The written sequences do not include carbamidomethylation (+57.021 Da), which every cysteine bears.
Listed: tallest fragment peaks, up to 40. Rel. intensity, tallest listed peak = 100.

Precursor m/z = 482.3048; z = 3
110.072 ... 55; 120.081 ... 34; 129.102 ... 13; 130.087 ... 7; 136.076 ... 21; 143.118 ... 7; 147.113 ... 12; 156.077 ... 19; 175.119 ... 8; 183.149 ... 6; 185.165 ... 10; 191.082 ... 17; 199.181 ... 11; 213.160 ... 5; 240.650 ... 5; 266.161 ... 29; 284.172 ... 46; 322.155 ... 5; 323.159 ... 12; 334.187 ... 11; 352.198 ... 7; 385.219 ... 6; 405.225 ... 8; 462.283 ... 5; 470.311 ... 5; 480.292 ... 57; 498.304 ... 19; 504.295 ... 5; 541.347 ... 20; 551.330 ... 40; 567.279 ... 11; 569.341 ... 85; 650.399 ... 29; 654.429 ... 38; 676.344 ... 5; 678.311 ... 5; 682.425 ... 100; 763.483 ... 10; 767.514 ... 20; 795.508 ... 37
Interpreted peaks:
147.113,y1 +K
284.172,y2 +H
480.292,y4 +PV
240.650,y4++
551.330,y5 +A
650.399,y6 +V
763.483,y7 +L
385.219,b3 +RDL
498.304,b4 +L
569.341,b5 +A
682.425,b6 +L
795.508,b7 +L
129.102,y1-H2O
130.087,y1-NH3
266.161,y2-H2O
462.283,y4-H2O
470.311,a4
541.347,a5
654.429,a6
767.514,a7
185.165,int LV-CO
213.160,int LV
334.187,int PVH
405.225,int APVH
110.072,imm. H
Match: RDLLALLVAPVHK (high, 99%)
Formula: C67H117N19O16
Monoisotopic mass: 1443.8926 Da
Share of listed intensity explained: 80%
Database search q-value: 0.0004
Protein: Cullin-associated NEDD8-dissociated protein 1 (LOC118274220, A0A2H1WDM1)
Location: 786-798
Taxon: Spodoptera frugiperda
Neutral mass: 1443.893 Da
Stretches of unproven order: R1-L3, P10-V11

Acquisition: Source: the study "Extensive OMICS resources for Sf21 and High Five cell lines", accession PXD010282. Species listed for the study: Spodoptera frugiperda and Trichoplusia ni. Experimental condition: strain: Sf21; material: cells; extract: tryptic peptides, high pH reversed-phase prefractionated; method: MaxQuant Andromeda peak list, HCD FTMS. The digesting enzyme was trypsin. Multiply charged fragments may be listed at their singly charged m/z, since the data were charge-deconvoluted.